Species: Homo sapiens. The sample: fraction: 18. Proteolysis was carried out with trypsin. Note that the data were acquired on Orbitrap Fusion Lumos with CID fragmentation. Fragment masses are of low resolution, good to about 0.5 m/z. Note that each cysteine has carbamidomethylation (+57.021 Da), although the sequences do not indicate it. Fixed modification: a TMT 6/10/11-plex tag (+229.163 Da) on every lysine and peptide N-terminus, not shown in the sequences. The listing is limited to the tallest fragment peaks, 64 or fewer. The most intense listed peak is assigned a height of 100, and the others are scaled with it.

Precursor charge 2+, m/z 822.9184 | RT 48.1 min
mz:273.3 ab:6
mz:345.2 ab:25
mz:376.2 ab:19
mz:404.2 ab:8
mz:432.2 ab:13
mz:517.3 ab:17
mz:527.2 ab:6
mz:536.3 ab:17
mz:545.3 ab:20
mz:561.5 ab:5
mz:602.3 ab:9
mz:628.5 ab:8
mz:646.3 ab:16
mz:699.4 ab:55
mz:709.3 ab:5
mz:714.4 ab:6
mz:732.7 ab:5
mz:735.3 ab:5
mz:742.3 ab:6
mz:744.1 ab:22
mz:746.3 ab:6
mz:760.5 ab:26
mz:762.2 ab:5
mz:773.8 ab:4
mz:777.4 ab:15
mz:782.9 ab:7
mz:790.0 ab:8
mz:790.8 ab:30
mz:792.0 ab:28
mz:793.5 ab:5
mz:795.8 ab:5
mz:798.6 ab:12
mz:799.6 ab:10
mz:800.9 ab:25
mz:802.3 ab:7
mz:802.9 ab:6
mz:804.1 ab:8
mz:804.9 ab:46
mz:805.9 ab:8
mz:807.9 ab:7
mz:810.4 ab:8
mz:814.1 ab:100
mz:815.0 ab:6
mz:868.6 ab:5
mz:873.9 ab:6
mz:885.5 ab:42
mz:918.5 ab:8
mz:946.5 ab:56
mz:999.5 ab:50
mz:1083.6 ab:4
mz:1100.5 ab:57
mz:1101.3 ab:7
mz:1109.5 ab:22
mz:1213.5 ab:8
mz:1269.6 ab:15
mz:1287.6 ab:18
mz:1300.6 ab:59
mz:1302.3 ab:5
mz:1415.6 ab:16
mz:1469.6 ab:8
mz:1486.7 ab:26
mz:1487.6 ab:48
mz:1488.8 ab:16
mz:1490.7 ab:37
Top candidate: DSLTNGEYCK
Confidence: secure, 99%
Mods: only the fixed ones | Monoisotopic mass: 1643.8231 Da | Mass error: -0.5 ppm | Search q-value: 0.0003 | Source protein: Sulfate transporter (SLC26A2, P50443) | Position in protein: 692-701 | Protein's organism: Homo sapiens | Order not fixed by the main ion series: G6-E7
Ions assigned: 376.2 y1, 536.3 y2, 699.4 y3, 885.5 y5, 999.5 y6, 1100.5 y7, 1213.5 y8, 1300.6 y9, 345.2 b1, 432.2 b2, 545.3 b3, 646.3 b4, 760.5 b5, 946.5 b7, 1109.5 b8, 1269.6 b9, 810.4 y4-H2O, 1083.6 y7-NH3, 527.2 b3-H2O, 742.3 b5-H2O, 404.2 a2, 517.3 a3, 918.5 a7, 814.1 p-H2O++